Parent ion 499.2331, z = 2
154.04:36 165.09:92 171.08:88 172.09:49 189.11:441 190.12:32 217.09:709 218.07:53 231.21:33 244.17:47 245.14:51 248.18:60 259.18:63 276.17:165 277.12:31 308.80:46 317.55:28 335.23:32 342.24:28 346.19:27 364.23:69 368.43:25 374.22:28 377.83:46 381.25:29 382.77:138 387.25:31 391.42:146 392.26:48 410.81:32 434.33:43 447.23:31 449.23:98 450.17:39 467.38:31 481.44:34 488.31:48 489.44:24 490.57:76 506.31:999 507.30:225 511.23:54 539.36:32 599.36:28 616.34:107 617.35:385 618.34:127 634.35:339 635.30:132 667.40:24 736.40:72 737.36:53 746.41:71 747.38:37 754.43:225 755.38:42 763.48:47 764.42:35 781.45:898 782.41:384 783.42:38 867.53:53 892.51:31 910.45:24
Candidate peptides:
* SEFQGGGSTK - 99%
PTMs: none; Elemental formula: C41H64N12O17; Calculated mass: 996.4512 Da; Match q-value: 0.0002
Peak identities: 189.11 a2; 217.09 b2; 231.21 y2-NH3; 248.18 y2; 335.23 y3; 346.19 b3-H2O; 364.23 b3; 374.22 y4-H2O; 391.42 y8++; 392.26 y4; 449.23 y5; 450.17 y5 13C; 488.31 y6-H2O; 506.31 y6; 507.30 y6 13C; 616.34 y7-H2O; 617.35 y7-NH3; 618.34 y7-NH3 13C; 634.35 y7; 635.30 y7 13C; 763.48 y8-H2O; 781.45 y8; 782.41 y8 13C; 892.51 y9-H2O; 910.45 y9

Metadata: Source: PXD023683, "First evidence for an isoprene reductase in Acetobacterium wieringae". Conditions of this sample: organism: enrichment culture (Acetobacterium wieringae and Comamonas sp.); material: cells; medium: H2/bicarbonate minimal medium; treatment: no isoprene; time: 10 days. Peptides were generated by digestion with trypsin. Tandem mass spectra were obtained on Orbitrap Fusion Lumos by means of HCD fragmentation. MS2 resolution: low (0.5 m/z tolerance).